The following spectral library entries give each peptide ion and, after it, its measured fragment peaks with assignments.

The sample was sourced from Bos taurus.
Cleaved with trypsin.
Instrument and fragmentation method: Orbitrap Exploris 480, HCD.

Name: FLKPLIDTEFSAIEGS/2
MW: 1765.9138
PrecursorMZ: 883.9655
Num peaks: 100
110.071 5
120.081 67 immonium F
126.055 3
129.102 100
136.076 6
138.055 6
145.061 10 y2-H2O
147.112 3
157.133 12
159.077 5
163.071 8 y2
169.061 9
175.119 6
183.149 7
185.129 9
187.071 4
189.087 3
201.124 4
204.087 3
211.144 12
212.103 9
215.139 13
217.083 3
217.098 11
229.119 3
231.098 7
233.165 18 a2
242.186 9
243.134 25
256.093 40
261.159 8 b2
263.139 4
272.160 4 int(SAI)
274.103 19 y3-H2O
288.135 5
292.114 14 y3
300.156 5 int(IEG)
324.228 10 int(PLI)
328.114 5 int(DTE-H2O)
339.240 5 int(LKP)
346.125 4 int(DTE)
359.172 10
378.166 3 int(TEF)
387.188 3 y4-H2O
389.255 4 b3
405.199 5 y4
439.256 13 int(PLID)
452.323 7 int(LKPL)
455.774 4 b8-H2O++
464.779 5 b8++
493.193 5 int(DTEF)
495.244 4
520.295 6 b9-H2O++
522.236 7
523.240 10
529.301 9 b9++
540.303 3 int(PLIDT)
562.215 3
599.391 8 b5
633.253 6
637.345 8 b11-H2O++
646.351 3 b11++
646.855 4 b11++ iso1
651.262 6
651.337 4
669.345 13 int(PLIDTE)
684.479 3 a6
712.476 14 b6
764.347 3
797.442 5
816.413 13
827.504 11 b7
853.409 3
861.908 3
862.406 6
875.914 3
903.447 6
928.550 6 b8
944.512 7
956.471 10
974.484 7
1013.532 5
1031.543 3
1057.593 27 b9
1084.573 6
1102.579 9
1204.660 8 b10
1215.663 5
1216.648 5
1217.634 3
1231.645 4
1249.641 4
1273.687 7 b11-H2O
1291.688 4 b11
1292.702 5 b11 iso1
1335.737 3
1344.718 14 b12-H2O
1362.730 30 b12
1475.818 3 b13
1476.818 5 b13 iso1
Estimated probability: 99%

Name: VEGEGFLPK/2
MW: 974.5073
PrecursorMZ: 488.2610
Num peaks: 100
110.071 6
115.086 1
120.081 25 immonium F
127.087 2
129.102 20 y1-H2O
130.050 2
130.086 7 y1-NH3
136.076 4
141.066 2
141.102 2
147.113 19 y1
155.081 2
156.102 2
159.077 3 int(EG-CO)
167.092 1
169.060 2 int(EG-H2O)
173.128 1
174.055 2
175.119 4
177.102 3 int(GF-CO)
183.113 6
183.149 2
185.165 1
186.124 3
187.071 7 int(EG)
197.128 2
201.123 89 a2
205.097 3 int(GF)
215.139 1
226.155 14 y2-H2O
227.102 4
229.118 33 b2
231.113 12
233.164 2 int(FL-CO)
235.107 1
242.149 2
243.133 3
244.093 6 int(GEG)
244.165 100 y2
249.123 7
255.134 1
259.107 6
260.196 4
261.159 2 int(FL)
284.124 2
286.139 4 b3
289.118 2
293.184 5
298.103 2
300.154 2
316.130 2 int(EGF-H2O)
318.182 3 int(GFL)
326.171 3
333.669 1
334.140 2 int(EGF)
341.144 2
345.156 2
355.124 7
357.176 2
357.249 18 y3
359.264 2
363.166 13
373.149 2
391.161 10 int(GEGF)
402.200 2
431.228 1
440.214 2
456.187 2
457.171 2
458.238 4
459.224 1
473.191 2
474.198 7
476.250 13
486.235 3
492.208 5
494.271 1
502.193 8
504.246 5
504.317 3 y4
508.270 1
520.203 5
525.302 2
531.243 1
553.299 1
561.339 14 y5
585.362 4
587.280 1
587.348 2
588.267 1
605.292 5
615.277 3
633.285 4
642.380 2
672.369 1 y6-H2O
690.382 3 y6
699.403 11
747.403 58 y7
858.435 8 y8-H2O
876.445 34 y8
Estimated probability: 99%